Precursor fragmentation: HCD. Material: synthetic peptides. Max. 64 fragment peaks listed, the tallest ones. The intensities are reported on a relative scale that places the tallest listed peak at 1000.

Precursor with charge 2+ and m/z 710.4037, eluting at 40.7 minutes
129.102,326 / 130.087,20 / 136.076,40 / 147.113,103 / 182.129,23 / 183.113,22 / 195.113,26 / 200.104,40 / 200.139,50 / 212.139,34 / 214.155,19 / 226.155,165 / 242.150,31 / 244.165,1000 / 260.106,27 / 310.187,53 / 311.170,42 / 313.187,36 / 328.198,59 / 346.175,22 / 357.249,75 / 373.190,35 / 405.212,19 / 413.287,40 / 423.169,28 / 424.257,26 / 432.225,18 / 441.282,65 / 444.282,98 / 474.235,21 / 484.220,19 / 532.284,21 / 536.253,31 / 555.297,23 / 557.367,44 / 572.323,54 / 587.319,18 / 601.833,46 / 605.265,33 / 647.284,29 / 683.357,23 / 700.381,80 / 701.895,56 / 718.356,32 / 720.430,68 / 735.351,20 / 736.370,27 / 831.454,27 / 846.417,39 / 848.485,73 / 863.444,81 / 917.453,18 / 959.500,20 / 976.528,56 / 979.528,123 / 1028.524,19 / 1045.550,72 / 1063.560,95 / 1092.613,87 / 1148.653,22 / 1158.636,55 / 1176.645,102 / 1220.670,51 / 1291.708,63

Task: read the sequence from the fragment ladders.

From precursor m/z 710.4037 and charge 2+, the neutral mass comes to 1418.793 Da.

The y-ion series, read from the C-terminus, with a start of 19.018 (water plus a proton):
y1 147.113: +128.095 = K
y2 244.165: +97.052 = P
y3 357.249: +113.084 = L/I
y4 444.282: +87.033 = S
y5 557.367: +113.085 = L/I
y6 720.430: +163.063 = Y
y7 848.485: +128.055 = Q
y8 979.528: +131.043 = M
y9 1092.613: +113.085 = L/I
y10 1220.670: +128.057 = Q
y11 1291.708: +71.038 = A
From the end of the y ladder to the whole peptide (MH+): 128.09 = K

Start at 1.007 (a proton) and follow the b series from the N-terminus:
b2 200.139: +199.132 = possibly A + K
b3 328.198: +128.059 = Q
b4 441.282: +113.084 = L/I
b5 572.323: +131.041 = M
b6 700.381: +128.058 = Q
b7 863.444: +163.063 = Y
b8 976.528: +113.084 = L/I
b9 1063.560: +87.032 = S
b10 1176.645: +113.085 = L/I
Last b -> MH+ - H2O (whole peptide): 225.14 = possibly K + P

The matching sequence is KAQLMQYLSLPK, which has a calculated mass of 1418.796 Da. Caveat: nothing in these steps tells L from I.

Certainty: firm, 99%
Fragment annotation: y(1)-H2O (129.102) | y(1)-NH3 (130.087) | immonium Y (136.076) | y(1) (147.113) | b(2)-H2O (182.129) | b(2)-NH3 (183.113) | internal AQ (200.104) | b(2) (200.139) | internal QL-CO (214.155) | y(2)-H2O (226.155) | internal QL (242.150) | y(2) (244.165) | internal MQ (260.106) | b(3)-H2O (310.187) | b(3)-NH3 (311.170) | internal AQL (313.187) | b(3) (328.198) | y(3) (357.249) | internal QLM (373.190) | internal QYL (405.212) | a(4) (413.287) | internal MQY (423.169) | b(4)-NH3 (424.257) | b(7)(2+) (432.225) | b(4) (441.282) | y(4) (444.282) | b(9)(2+) (532.284) | internal LMQY (536.253) | b(5)-NH3 (555.297) | y(5) (557.367) | b(5) (572.323) | y(10)-H2O(2+) (601.833) | b(6)-NH3 (683.357) | b(6) (700.381) | p-NH3(2+) (701.895) | y(6) (720.430) | y(7)-NH3 (831.454) | b(7)-NH3 (846.417) | y(7) (848.485) | b(7) (863.444) | b(8)-NH3 (959.500) | b(8) (976.528) | y(8) (979.528) | b(9)-H2O (1045.550) | b(9) (1063.560) | y(9) (1092.613) | a(10) (1148.653) | b(10)-H2O (1158.636) | b(10) (1176.645) | y(10) (1220.670) | y(11) (1291.708)